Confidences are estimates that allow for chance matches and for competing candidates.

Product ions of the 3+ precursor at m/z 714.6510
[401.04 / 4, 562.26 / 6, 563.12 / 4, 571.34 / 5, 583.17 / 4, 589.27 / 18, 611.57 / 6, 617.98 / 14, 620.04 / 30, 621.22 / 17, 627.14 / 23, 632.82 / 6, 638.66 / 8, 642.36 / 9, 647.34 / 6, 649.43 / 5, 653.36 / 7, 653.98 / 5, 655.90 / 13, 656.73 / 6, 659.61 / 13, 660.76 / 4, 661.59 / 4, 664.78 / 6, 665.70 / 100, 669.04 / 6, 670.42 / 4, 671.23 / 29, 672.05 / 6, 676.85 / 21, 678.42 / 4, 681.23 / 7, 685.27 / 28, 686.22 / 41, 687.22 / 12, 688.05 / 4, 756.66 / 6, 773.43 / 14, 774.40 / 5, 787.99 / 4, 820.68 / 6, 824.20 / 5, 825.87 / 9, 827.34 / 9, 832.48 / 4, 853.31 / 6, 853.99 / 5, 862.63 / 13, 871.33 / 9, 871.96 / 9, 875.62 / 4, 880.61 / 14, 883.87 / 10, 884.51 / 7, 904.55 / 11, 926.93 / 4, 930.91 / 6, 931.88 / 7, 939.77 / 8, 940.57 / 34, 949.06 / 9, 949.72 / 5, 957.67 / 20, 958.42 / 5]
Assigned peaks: y(5) at 589.27; b(10)^2 at 620.04; b(16)^3 at 627.14; b(11)^2 or b(6)-H2O at 685.27; y(6) at 686.22; y(6) M+1 at 687.22; y(7) at 773.43; y(7) M+1 at 774.40; y(14)^2 at 827.34; b(15)-H2O^2 at 862.63; b(15)^2 at 871.33; y(15)^2 at 883.87; y(8) at 904.55; y(16)^2 at 957.67
Call: DIFNGRKYEDMSPSTHNM (confident, 99%)
Error: +0.3 ppm

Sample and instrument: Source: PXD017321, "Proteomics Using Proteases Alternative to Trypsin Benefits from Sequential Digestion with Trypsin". The sample is from Schizosaccharomyces pombe OY26. Sample details: strain: oy26; material: whole cell lysate; extract: in-gel digest with AspN. Digestion protease: Asp-N. Which instrument and fragmentation? LTQ Orbitrap Elite and CID. Fragment m/z values are accurate only to about 0.5.